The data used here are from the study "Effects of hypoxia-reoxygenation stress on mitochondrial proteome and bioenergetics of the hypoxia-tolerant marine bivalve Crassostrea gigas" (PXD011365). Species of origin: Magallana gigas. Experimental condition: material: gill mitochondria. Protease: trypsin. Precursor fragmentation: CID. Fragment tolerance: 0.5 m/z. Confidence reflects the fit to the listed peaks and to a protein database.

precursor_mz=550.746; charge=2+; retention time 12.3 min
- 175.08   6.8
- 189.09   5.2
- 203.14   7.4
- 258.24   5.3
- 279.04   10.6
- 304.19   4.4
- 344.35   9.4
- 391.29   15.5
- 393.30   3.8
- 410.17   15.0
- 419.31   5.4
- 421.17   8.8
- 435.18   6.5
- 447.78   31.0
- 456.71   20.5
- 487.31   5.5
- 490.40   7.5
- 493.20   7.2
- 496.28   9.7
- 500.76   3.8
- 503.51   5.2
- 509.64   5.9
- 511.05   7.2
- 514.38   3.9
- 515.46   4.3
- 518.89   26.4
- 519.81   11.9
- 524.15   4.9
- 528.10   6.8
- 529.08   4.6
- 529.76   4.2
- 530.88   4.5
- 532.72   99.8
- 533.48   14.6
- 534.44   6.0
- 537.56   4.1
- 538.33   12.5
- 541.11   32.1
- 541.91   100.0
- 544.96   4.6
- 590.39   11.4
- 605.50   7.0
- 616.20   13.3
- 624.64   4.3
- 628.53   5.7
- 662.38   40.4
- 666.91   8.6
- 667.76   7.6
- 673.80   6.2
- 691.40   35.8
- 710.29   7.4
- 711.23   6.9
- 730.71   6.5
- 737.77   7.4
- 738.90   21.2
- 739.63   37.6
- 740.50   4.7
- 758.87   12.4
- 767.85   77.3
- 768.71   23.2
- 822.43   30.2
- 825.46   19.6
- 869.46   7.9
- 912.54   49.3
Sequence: STSYGDVSER (confident, 99%)
Elemental formula: C44H69N13O20
Calculated mass: 1099.4782 Da
Explained peaks: 175.08 = y1, 189.09 = b2, 258.24 = b3-H2O, 304.19 = y2, 391.29 = y3, 421.17 = b4-H2O, 456.71 = y8^2+, 490.40 = y4, 496.28 = b5, 541.91 = precursor-H2O^2+, 605.50 = y5, 662.38 = y6, 710.29 = b7, 825.46 = y7, 912.54 = y8